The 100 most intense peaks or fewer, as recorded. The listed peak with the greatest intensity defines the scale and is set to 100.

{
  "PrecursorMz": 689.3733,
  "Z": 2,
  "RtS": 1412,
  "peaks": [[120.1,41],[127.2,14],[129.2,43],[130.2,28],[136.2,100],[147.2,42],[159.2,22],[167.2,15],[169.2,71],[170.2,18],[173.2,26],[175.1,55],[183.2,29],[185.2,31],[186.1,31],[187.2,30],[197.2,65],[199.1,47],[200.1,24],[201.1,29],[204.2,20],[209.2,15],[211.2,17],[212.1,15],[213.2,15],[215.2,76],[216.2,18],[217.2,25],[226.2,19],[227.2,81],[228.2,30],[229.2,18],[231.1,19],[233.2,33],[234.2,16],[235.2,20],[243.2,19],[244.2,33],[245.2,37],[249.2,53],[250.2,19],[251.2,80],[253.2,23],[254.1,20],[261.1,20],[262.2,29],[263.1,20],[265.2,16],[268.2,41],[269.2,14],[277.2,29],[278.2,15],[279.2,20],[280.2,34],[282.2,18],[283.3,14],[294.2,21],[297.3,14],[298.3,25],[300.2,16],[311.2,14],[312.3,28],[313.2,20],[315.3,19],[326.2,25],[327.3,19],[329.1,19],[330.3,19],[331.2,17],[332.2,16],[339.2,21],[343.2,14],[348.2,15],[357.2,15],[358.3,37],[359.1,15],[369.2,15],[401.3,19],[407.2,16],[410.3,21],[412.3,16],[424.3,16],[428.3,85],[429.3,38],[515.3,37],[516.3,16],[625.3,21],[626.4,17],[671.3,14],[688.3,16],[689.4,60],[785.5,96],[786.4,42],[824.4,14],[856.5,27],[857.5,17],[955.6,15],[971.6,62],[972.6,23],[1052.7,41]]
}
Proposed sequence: VPEPVAPPYPPSK - high, 99%
PTMs: none
Elemental formula: C66H100N14O18
Calculated mass: 1376.7340 Da
Error: -1.4 ppm
Intensity explained: 27%
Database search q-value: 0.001
Protein match: NADH dehydrogenase [ubiquinone] 1 alpha subcomplex subunit 8 (409473, A0A7M7R772)
Location: 153-165
Species: Apis mellifera
Precursor neutral mass: 1376.732 Da
Residues the ladder does not order: V1-P2, P7-Y9
Interpreted peaks: immonium Y 136.2, y7 785.5, y4 428.3, a2 169.2, b2 197.2, y1-18 129.2, y7 13C 786.4, y1 147.2, y10 1052.7, y8 856.5, b3 326.2, a3 298.3, y2-17 217.2, y4-18 410.3, y3 331.2, y8 13C 857.5, y2 234.2, y9 955.6

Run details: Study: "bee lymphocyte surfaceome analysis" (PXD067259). The biological source of the sample is Apis mellifera. Sample details: material: hemocytes; extract: cell-surface tryptic shaving peptides. Proteins were subjected to digestion with trypsin. MS2 spectra: HCD, acquired on Orbitrap Exploris 240. Fragment tolerance: 0.5 m/z.